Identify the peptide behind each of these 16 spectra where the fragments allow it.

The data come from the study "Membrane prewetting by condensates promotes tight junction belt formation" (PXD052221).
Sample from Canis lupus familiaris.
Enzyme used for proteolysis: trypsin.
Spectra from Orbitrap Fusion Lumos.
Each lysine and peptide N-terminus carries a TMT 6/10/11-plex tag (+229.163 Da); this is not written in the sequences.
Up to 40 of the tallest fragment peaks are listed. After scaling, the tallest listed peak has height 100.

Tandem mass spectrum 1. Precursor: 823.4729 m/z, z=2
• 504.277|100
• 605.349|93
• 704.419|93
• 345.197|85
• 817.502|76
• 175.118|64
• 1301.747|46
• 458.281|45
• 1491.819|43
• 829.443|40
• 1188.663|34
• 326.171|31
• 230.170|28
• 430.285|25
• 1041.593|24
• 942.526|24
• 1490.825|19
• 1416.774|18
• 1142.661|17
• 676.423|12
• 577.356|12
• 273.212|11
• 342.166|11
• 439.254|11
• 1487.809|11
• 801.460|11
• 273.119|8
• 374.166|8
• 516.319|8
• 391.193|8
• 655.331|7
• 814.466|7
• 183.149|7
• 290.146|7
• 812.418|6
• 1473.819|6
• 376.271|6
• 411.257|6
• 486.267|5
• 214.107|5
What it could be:
1. DIFVLPLDLTDR | 0.99
Chemical formula: C73[13C]4H125N16[15N]O22 | Explained intensity: 85% | Source protein: Dehydrogenase/reductase 7 (DHRS7, A0A8C0PGT8) | Species: Canis lupus
Peak assignments:
ion	m/z
y1	175.118
cleaved tag	230.170
y2-NH3	273.119
y2	290.146
internal PLD	326.171
b1	345.197
y3-NH3	374.166
y3	391.193
a2	430.285
internal LPLD	439.254
b2	458.281
y4-H2O	486.267
y4	504.277
a3	577.356
b3	605.349
internal PLDLTD	655.331
a4	676.423
b4	704.419
y7-NH3	812.418
p-H2O^2	814.466
b5	817.502
y7	829.443
y8	942.526
y9	1041.593
b8	1142.661
y10	1188.663
y11	1301.747

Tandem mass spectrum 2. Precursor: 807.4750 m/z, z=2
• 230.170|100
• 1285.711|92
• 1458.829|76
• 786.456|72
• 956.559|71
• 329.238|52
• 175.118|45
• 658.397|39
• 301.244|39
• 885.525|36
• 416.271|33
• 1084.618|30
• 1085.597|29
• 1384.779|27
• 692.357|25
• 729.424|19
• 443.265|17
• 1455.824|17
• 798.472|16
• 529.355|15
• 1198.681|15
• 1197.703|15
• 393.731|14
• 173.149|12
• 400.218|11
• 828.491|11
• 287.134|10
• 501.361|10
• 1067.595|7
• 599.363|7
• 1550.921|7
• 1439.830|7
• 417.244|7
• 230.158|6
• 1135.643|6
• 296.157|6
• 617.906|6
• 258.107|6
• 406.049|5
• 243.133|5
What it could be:
1. VSLEQVAQLLER | 0.99
Chemical formula: C68[13C]4H125N18[15N]O22 | Explained intensity: 77%
Peak assignments:
ion	m/z
y1	175.118
cleaved tag	230.170
internal LE	243.133
internal EQ	258.107
y2-NH3	287.134
a1	301.244
b1	329.238
y3-NH3	400.218
b2	416.271
y3	417.244
a3	501.361
b3	529.355
b4	658.397
y6	729.424
b5	786.456
p-H2O^2	798.472
y7	828.491
b6	885.525
b7	956.559
b8-NH3	1067.595
b8	1084.618
y9	1085.597
b9	1197.703
y10	1198.681
y11	1285.711
b11	1439.830

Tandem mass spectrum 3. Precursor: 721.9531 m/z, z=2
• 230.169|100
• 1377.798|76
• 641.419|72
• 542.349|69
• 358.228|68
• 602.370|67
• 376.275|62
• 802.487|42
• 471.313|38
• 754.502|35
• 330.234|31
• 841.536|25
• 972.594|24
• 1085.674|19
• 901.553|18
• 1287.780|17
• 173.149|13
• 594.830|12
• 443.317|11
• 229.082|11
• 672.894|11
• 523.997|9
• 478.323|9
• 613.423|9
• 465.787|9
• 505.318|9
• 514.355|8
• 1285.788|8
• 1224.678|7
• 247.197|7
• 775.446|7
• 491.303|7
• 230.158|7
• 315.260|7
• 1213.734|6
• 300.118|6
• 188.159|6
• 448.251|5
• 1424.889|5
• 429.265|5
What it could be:
1. QLAVISPEK | 0.99
Chemical formula: C60[13C]8H117N13[15N]2O18 | Explained intensity: 74% | Source protein: Zinc finger RNA-binding protein (ZFR, A0A8C0SGD0) | Species: Canis lupus
Peak assignments:
ion	m/z
cleaved tag	230.169
a1	330.234
b1	358.228
y1	376.275
a2	443.317
b2	471.313
y2	505.318
a3	514.355
b3	542.349
y3	602.370
a4	613.423
b4	641.419
b5	754.502
y5	802.487
b6	841.536
y6	901.553
y7	972.594
y8	1085.674

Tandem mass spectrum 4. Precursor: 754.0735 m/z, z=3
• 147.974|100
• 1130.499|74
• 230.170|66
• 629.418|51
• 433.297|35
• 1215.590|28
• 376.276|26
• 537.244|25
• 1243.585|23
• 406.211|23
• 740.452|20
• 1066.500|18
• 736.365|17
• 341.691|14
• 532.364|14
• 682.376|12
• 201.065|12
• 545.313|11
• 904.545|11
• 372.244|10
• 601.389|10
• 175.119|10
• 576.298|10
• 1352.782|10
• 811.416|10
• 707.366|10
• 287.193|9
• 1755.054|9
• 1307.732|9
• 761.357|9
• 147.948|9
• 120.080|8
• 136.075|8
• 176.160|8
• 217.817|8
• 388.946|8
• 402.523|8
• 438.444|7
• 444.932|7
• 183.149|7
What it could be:
1. EVSHEM[+15.9949]DGLIFQPVGK | 0.99
Chemical formula: C95[13C]8H164N22[15N]2O30S | Explained intensity: 61%
Peak assignments:
ion	m/z
immonium F	120.080
cleaved tag	230.170
b4^2	341.691
y1	376.276
b5^2	406.211
y2	433.297
y3	532.364
b7^2	537.244
b3	545.313
y4	629.418
b4	682.376
y5-NH3	740.452
b5	811.416
y6	904.545
b8-CH4SO	1066.500
b8	1130.499
a9	1215.590
b9	1243.585

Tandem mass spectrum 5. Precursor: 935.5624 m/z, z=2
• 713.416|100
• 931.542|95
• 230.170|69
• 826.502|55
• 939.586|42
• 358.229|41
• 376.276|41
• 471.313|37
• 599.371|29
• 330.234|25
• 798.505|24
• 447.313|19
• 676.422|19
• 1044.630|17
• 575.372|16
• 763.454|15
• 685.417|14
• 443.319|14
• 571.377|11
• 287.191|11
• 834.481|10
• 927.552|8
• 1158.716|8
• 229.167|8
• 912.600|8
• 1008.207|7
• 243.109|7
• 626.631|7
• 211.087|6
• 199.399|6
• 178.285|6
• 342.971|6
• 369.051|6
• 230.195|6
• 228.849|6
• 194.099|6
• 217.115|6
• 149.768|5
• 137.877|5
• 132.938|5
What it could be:
1. VAAQNIIPASTGAAK | 0.99
Chemical formula: C77[13C]8H146N20[15N]2O24 | Explained intensity: 77%
Peak assignments:
ion	m/z
cleaved tag	230.170
internal QN	243.109
y1	376.276
a3	443.319
y2	447.313
b3	471.313
a4	571.377
y4	575.372
b4	599.371
y5	676.422
a5	685.417
b5	713.416
y6	763.454
a6	798.505
b6	826.502
y7	834.481
y8	931.542
b7	939.586
y9	1044.630

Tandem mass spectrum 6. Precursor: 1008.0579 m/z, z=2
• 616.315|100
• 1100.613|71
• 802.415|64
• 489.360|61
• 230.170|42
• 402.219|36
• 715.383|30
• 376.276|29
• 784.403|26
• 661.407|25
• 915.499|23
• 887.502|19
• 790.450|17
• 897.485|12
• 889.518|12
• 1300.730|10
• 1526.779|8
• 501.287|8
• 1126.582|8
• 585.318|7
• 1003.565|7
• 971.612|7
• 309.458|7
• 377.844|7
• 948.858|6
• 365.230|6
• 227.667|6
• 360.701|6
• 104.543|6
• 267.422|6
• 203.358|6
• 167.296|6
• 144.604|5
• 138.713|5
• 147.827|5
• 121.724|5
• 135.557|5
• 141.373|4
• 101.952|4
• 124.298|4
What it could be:
1. GDVDVSLPNVEGDLK | 0.99
Chemical formula: C82[13C]8H149N19[15N]2O30 | Explained intensity: 82%
Peak assignments:
ion	m/z
cleaved tag	230.170
y1	376.276
b2	402.219
y2	489.360
b3	501.287
b4	616.315
y4	661.407
b5	715.383
b6-H2O	784.403
y5	790.450
b6	802.415
a7	887.502
y6	889.518
b7-H2O	897.485
b7	915.499
y7	1003.565
y8	1100.613
y10	1300.730

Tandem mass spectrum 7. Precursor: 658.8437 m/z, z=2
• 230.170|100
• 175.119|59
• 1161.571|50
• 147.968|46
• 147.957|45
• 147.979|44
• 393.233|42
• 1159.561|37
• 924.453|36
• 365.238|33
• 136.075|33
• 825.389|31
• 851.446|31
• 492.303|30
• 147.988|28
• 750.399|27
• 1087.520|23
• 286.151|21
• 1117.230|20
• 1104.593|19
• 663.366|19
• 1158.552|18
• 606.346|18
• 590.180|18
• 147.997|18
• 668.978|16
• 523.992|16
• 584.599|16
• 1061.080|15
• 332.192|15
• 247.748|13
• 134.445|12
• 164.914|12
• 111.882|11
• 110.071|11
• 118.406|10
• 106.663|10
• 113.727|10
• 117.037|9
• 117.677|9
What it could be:
1. YVNGSTYQR | 0.99
Chemical formula: C55[13C]4H90N15[15N]O18 | Explained intensity: 47% | Source protein: Pre-mRNA-processing-splicing factor 8 (PRPF8, A0A8C0NBM6) | Species: Canis lupus
Peak assignments:
ion	m/z
immonium Y	136.075
y1	175.119
cleaved tag	230.170
y2-NH3	286.151
a1	365.238
b1	393.233
b2	492.303
b3	606.346
b4	663.366
b5	750.399
y7	825.389
b6	851.446
y8	924.453

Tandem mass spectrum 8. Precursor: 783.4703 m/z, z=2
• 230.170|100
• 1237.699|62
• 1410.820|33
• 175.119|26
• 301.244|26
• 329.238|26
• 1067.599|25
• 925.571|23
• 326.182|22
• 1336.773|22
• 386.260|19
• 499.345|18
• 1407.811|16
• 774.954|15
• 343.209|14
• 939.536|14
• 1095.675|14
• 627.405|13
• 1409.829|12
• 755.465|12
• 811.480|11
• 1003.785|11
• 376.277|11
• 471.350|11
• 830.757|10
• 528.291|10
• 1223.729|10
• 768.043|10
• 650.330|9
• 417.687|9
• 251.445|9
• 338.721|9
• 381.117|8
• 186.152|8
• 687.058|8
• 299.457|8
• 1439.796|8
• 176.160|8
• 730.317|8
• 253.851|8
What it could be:
1. VGIQQGLLGQPAR | 0.99
Chemical formula: C66[13C]4H121N20[15N]O19 | Explained intensity: 68% | Source protein: Polymerase delta-interacting protein 3 (POLDIP3, A0A8C0RSY8) | Species: Canis lupus
Peak assignments:
ion	m/z
y1	175.119
cleaved tag	230.170
a1	301.244
y3-NH3	326.182
b1	329.238
y3	343.209
b2	386.260
a3	471.350
b3	499.345
y5	528.291
b4	627.405
b5	755.465
p-NH3^2	774.954
y8	811.480
b7	925.571
y9	939.536
y10	1067.599
b9	1095.675
b10	1223.729
y12	1237.699

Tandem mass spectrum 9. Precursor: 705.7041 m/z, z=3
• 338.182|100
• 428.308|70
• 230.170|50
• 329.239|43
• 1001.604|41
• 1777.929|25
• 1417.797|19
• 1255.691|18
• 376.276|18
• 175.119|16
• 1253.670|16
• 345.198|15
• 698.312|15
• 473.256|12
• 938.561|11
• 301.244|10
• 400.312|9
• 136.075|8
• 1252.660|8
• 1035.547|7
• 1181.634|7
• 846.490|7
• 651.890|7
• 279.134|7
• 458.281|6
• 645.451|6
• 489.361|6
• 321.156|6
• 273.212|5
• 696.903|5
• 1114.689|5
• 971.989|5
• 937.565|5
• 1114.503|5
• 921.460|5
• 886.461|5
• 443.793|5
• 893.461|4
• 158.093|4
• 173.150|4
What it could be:
1. DLAKDITSDTSGDYR | 0.99
Chemical formula: C84[13C]8H149N21[15N]2O33 | Explained intensity: 53%
Peak assignments:
ion	m/z
immonium Y	136.075
y1-NH3	158.093
y1	175.119
cleaved tag	230.170
y2-NH3	321.156
y2	338.182
b1	345.198
b4^2	443.793
b2	458.281
b8^2	651.890
y6	698.312
b5	1001.604
y10	1114.503
b6	1114.689
b9	1417.797
b13	1777.929

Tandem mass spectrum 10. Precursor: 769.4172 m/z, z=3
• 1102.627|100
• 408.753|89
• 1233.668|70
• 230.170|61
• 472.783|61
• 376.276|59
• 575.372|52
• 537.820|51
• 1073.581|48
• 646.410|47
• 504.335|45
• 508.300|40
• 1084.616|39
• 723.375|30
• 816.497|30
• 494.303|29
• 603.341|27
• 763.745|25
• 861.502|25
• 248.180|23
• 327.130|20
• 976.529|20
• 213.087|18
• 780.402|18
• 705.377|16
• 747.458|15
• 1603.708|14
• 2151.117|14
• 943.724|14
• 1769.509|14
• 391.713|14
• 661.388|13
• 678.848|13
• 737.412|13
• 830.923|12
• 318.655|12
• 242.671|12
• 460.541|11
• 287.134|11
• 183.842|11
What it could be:
1. NKDQASMPDNTAAQK | 0.99
Chemical formula: C88[13C]12H167N24[15N]3O32S | Explained intensity: 76% | Source protein: Myosin heavy chain 14 (MYH14, A0A8C0SH75) | Species: Canis lupus
Peak assignments:
ion	m/z
internal PD	213.087
cleaved tag	230.170
internal QAS	287.134
internal PDN	327.130
y1	376.276
b3^2	408.753
b4^2	472.783
y2	504.335
b5^2	508.300
y3	575.372
y4	646.410
b9^2	723.375
y5	747.458
p-NH3^3	763.745
b10^2	780.402
b3	816.497
b11^2	830.923
y6	861.502
y7	976.529
y8	1073.581
b6-H2O	1084.616
b6	1102.627
b7	1233.668

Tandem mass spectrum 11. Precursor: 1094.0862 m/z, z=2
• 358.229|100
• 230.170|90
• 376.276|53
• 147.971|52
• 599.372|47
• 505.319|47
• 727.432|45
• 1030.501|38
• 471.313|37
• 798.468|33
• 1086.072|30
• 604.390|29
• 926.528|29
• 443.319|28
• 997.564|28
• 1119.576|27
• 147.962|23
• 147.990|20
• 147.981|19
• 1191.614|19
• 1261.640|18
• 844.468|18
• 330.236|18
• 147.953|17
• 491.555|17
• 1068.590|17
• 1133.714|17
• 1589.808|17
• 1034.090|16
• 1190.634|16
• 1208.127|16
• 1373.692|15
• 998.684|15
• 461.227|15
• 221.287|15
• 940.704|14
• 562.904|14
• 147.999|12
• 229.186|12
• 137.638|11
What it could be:
1. QLQQAQAAGAEEEVEK | 0.99
Chemical formula: C87[13C]8H157N23[15N]2O33 | Explained intensity: 59%
Peak assignments:
ion	m/z
cleaved tag	230.170
a1	330.236
b1	358.229
y1	376.276
a2	443.319
b2	471.313
y2	505.319
b3	599.372
y3	604.390
b4	727.432
b5	798.468
y5-H2O	844.468
b6	926.528
b7	997.564
y8	1119.576
y10	1261.640

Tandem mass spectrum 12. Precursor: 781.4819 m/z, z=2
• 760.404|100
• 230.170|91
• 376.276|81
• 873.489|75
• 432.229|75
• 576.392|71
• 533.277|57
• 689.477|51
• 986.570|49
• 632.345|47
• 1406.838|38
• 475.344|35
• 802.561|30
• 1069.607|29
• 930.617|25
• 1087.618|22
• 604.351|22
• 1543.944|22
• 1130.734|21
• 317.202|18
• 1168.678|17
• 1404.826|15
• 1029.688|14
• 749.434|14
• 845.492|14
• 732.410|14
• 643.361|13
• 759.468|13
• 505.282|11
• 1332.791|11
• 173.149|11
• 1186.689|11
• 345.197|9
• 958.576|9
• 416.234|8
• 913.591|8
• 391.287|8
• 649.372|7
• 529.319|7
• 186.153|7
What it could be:
1. SDTVQLLTVK | 0.99
Chemical formula: C64[13C]8H126N14[15N]2O21 | Explained intensity: 84%
Peak assignments:
ion	m/z
cleaved tag	230.170
b1	317.202
y1	376.276
b2	432.229
y2	475.344
a3	505.282
b3	533.277
y3	576.392
a4	604.351
b4	632.345
y4	689.477
a5	732.410
b5	760.404
y5	802.561
a6	845.492
b6	873.489
y6-NH3	913.591
y6	930.617
a7	958.576
b7	986.570
y7	1029.688
b8-H2O	1069.607
b8	1087.618
y8	1130.734
b9-H2O	1168.678
b9	1186.689

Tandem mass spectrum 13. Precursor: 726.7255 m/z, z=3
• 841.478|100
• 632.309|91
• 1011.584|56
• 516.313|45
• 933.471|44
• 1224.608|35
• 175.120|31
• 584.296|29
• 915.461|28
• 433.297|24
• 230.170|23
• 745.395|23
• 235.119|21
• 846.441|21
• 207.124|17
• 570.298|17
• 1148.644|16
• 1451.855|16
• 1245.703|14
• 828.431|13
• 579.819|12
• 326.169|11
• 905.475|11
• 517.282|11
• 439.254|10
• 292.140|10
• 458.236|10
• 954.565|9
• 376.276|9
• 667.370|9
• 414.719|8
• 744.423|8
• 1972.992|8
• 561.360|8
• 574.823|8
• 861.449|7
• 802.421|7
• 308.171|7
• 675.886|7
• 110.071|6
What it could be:
1. GTEDITSPHGIPLDLLDR | 0.99
Chemical formula: C92[13C]4H157N24[15N]O32 | Explained intensity: 84%
Peak assignments:
ion	m/z
immonium H	110.071
y1	175.120
internal PH-CO	207.124
cleaved tag	230.170
internal PH	235.119
internal PHG	292.140
internal HGI	308.171
internal PLD	326.169
internal IPLD	439.254
y4	516.313
b3	517.282
y10^2	574.823
b9^2	584.296
b4	632.309
internal PLDLLD	667.370
y6	744.423
b5	745.395
b6-H2O	828.431
y7	841.478
b6	846.441
a7	905.475
b7-H2O	915.461
b7	933.471
y8	954.565
y9	1011.584
y10	1148.644
b10	1224.608
y11	1245.703

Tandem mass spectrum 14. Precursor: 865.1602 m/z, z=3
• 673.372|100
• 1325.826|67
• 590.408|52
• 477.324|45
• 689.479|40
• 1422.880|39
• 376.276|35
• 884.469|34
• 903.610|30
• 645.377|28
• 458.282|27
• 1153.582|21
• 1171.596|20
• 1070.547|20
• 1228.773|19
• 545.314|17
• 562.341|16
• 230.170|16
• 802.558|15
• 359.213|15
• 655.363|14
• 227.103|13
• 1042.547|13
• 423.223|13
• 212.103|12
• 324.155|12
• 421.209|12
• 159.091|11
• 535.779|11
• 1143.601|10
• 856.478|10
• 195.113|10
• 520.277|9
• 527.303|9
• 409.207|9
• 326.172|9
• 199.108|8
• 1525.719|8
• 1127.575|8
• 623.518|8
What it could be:
1. EVSQPNWTPPPEVTLVLTK | 0.99
Chemical formula: C114[13C]8H195N25[15N]2O34 | Explained intensity: 93%
Peak assignments:
ion	m/z
immonium W	159.091
internal PP	195.113
internal TP	199.108
internal PN	212.103
internal PE	227.103
cleaved tag	230.170
internal PPE	324.155
internal PEV	326.172
b1	359.213
y1	376.276
internal PPPE	421.209
internal PPEV	423.223
b2	458.282
y2	477.324
internal PPPEV	520.277
b3-H2O	527.303
b3	545.314
y3	590.408
a4	645.377
b4-H2O	655.363
b4	673.372
y4	689.479
y5	802.558
a6	856.478
b6	884.469
y6	903.610
a7	1042.547
b7	1070.547
a8	1143.601
b8-H2O	1153.582
b8	1171.596
y9	1228.773
y10	1325.826
y11	1422.880

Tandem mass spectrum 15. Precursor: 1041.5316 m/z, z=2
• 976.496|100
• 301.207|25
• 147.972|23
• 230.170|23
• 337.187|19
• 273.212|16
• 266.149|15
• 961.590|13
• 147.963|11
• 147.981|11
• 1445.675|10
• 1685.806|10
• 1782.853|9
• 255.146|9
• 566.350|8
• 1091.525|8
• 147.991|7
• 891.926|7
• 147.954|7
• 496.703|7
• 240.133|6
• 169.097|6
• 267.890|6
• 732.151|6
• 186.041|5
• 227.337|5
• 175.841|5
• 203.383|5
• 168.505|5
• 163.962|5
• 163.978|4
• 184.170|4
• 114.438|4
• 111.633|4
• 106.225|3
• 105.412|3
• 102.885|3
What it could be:
1. APPAAPAADDPGGPGGPGGAPR | 0.60
2. other | 0.40
Peak assignments:
ion	m/z
internal PA	169.097
cleaved tag	230.170
internal PAA	240.133
y2-NH3	255.146
internal PPA	266.149
a1	273.212
b1	301.207
internal PPAA	337.187
b4	566.350
y12	976.496
y13	1091.525
y17	1445.675

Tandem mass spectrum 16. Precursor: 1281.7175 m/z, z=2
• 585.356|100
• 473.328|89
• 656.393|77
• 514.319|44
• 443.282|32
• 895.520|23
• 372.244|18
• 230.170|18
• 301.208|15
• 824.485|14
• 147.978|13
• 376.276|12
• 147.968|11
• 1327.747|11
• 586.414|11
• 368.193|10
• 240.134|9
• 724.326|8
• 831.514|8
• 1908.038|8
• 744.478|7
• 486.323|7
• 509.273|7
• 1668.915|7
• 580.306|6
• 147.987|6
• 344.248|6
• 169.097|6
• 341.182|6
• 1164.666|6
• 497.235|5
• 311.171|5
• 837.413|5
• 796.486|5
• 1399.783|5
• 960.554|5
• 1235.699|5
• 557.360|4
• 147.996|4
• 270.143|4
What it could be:
1. AAAAAAPAAPTAAPAAQESGTIPK | 0.99
Chemical formula: C107[13C]8H190N28[15N]2O35 | Explained intensity: 89% | Source protein: Alkylglycerone-phosphate synthase (AGPS, A0A8C0SXK7) | Species: Canis lupus
Peak assignments:
ion	m/z
internal AP	169.097
cleaved tag	230.170
internal AAP	240.134
internal APT	270.143
b1	301.208
internal AAAP	311.171
internal AAPT	341.182
a2	344.248
internal PAAQ	368.193
b2	372.244
y1	376.276
b3	443.282
y2	473.328
a4	486.323
internal PAAQE	497.235
internal PAAPTA	509.273
b4	514.319
a5	557.360
b5	585.356
y3	586.414
b6	656.393
y5	744.478
a8	796.486
b8	824.485
y6	831.514
b9	895.520
y7	960.554
b12	1164.666
b13	1235.699
y11	1327.747